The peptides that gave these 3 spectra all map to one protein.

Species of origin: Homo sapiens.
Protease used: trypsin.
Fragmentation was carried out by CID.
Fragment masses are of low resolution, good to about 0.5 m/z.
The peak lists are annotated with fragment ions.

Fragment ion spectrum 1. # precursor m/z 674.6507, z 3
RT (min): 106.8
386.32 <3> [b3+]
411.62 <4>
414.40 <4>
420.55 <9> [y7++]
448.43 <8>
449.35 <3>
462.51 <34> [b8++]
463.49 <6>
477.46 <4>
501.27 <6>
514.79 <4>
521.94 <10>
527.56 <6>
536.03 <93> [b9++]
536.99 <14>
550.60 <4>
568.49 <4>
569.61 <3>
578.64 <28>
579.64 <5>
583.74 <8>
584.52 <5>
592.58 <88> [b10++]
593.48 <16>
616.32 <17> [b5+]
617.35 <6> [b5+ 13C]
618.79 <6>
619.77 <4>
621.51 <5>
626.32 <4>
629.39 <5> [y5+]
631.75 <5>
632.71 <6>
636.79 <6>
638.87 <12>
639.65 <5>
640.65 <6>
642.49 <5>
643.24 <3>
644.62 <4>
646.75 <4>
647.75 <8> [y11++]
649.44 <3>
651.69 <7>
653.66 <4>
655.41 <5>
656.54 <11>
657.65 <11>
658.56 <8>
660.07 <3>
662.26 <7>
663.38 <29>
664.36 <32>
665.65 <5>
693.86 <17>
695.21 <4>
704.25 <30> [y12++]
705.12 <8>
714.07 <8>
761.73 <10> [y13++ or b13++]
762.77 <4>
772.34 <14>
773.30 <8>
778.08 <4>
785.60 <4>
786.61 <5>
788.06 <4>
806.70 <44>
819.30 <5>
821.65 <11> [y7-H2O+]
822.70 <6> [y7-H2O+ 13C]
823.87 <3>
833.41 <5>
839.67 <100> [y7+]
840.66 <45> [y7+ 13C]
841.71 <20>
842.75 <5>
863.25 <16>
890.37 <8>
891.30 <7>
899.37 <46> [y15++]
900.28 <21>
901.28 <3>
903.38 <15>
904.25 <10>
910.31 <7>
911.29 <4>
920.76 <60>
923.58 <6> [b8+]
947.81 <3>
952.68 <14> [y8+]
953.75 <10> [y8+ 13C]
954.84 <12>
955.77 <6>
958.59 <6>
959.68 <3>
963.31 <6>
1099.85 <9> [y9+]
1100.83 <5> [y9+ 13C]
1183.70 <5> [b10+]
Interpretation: PQC(cam)DDLGHFIPLQC(cam)HGK
Probability: 99%

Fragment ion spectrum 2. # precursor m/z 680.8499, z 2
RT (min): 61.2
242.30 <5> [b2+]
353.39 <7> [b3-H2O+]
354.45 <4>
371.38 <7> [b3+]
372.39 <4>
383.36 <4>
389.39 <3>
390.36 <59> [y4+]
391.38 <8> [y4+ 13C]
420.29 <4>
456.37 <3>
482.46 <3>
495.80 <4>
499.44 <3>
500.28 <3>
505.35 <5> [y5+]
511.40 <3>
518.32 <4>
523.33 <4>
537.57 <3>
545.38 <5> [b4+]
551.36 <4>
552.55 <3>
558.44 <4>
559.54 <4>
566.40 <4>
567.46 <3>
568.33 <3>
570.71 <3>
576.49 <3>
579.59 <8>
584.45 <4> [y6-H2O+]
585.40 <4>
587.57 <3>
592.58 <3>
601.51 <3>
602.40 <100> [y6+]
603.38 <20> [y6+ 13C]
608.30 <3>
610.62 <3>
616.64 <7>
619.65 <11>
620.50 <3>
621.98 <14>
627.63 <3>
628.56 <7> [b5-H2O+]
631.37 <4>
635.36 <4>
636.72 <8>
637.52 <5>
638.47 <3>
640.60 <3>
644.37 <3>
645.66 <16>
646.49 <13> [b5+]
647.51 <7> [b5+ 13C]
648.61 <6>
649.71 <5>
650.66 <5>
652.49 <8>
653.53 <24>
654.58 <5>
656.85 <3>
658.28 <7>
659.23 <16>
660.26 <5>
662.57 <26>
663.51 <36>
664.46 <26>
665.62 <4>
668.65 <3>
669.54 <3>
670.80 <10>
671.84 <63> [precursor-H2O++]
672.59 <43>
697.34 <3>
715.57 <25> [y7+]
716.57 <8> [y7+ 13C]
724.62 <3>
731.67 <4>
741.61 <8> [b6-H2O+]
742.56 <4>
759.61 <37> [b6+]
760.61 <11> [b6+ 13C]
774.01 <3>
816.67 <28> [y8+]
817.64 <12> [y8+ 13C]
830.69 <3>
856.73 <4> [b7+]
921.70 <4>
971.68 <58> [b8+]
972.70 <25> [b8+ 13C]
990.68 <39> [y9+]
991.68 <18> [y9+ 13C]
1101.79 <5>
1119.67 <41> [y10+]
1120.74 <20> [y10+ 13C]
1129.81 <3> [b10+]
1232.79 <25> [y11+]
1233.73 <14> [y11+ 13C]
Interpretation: KLEC(pam)TLPDGTGR
Probability: 90%

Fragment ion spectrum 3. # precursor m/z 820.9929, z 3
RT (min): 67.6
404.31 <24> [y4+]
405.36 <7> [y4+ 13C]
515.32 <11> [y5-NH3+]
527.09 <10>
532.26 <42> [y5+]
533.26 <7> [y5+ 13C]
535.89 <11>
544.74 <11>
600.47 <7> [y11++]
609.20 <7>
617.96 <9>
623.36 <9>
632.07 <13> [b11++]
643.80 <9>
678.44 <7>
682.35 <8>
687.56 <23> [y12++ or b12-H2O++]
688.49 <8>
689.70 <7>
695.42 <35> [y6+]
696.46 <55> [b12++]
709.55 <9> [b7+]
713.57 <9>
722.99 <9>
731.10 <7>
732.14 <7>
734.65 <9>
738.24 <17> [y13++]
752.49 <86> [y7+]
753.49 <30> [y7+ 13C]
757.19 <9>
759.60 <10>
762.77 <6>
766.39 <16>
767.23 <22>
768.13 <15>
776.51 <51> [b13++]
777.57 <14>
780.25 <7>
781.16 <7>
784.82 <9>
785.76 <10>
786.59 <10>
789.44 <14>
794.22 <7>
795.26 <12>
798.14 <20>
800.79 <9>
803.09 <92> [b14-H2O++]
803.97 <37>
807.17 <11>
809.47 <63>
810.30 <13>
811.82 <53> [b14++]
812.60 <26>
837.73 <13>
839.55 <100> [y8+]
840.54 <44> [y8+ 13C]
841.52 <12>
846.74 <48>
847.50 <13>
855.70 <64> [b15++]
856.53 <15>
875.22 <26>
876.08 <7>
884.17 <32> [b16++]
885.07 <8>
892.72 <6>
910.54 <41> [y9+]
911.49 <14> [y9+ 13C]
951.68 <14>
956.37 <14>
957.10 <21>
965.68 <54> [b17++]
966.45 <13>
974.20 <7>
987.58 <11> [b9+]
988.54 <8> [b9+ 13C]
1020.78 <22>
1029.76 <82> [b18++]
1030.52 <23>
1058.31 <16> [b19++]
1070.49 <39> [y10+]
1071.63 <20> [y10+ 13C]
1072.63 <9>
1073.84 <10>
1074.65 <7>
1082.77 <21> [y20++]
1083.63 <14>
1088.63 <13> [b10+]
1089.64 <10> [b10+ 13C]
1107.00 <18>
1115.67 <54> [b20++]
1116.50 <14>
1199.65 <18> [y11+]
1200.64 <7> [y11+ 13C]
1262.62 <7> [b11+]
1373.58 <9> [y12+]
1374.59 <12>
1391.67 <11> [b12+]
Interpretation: C(cam)HPGTGVDYTC(pam)EC(cam)ASGYQGDGR
Probability: 90%

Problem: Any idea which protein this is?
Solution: Nidogen-2 (NID2, Q14112).

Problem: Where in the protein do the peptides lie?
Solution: CHPGTGVDYTCECASGYQGDGR (776-797), PQCDDLGHFIPLQCHGK (1041-1057), KLECTLPDGTGR (1297-1308).

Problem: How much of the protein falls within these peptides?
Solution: Coverage: 51 of 1375 residues, 4%.